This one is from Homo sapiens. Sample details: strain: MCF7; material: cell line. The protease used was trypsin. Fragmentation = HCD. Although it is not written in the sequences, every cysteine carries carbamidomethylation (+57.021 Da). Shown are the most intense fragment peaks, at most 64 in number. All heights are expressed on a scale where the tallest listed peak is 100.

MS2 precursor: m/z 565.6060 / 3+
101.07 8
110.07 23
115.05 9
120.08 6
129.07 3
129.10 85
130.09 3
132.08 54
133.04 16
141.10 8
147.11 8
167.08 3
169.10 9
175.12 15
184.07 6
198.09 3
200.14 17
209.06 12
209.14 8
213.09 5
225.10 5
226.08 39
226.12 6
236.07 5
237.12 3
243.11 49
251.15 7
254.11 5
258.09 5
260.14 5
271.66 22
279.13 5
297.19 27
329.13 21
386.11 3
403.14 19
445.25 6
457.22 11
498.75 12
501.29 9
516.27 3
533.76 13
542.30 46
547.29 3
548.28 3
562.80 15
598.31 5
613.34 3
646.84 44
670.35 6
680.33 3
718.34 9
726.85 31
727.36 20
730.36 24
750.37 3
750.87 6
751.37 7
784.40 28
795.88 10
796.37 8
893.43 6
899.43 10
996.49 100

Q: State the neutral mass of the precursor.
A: It comes to 1693.796 Da, via (m/z − 1.00728) × 3.

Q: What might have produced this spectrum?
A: {"NQCPAKPDGGGAPNGVR": "almost certain"}

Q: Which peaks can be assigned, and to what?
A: 175.12 y1+; 445.25 y4+; 542.30 y5+; 271.66 y5++; 613.34 y6+; 784.40 y9+; 899.43 y10+; 996.49 y11+; 498.75 y11++; 562.80 y12++; 598.31 y13++; 646.84 y14++; 726.85 y15++; 243.11 b2+; 403.14 b3+; 796.37 b7+; 718.34 y15-NH3++; 225.10 b2-H2O+; 226.08 b2-NH3+; 386.11 b3-NH3+; 115.05 int(GG); 129.07 int(GA); 141.10 int(PA-CO); 169.10 int(PA); 200.14 int(AK); 213.09 int(PD); 226.12 int(GAP); 258.09 int(CP); 297.19 int(PAK); 329.13 int(CPA); 457.22 int(CPAK); 101.07 imm(Q); 133.04 imm(C(cam))

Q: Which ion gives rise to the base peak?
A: The ion y11+ accounts for m/z 996.49: the last 11 residues (PDGGGAPNGVR), charge 1+.

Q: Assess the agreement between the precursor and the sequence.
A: The calculated m/z is 565.6058, so the error is +0.4 ppm.

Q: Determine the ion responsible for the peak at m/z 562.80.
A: Identity of m/z 562.80: y12++ - the last 12 residues (KPDGGGAPNGVR), charge 2+.

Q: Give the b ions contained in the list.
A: b2, b3 and b7.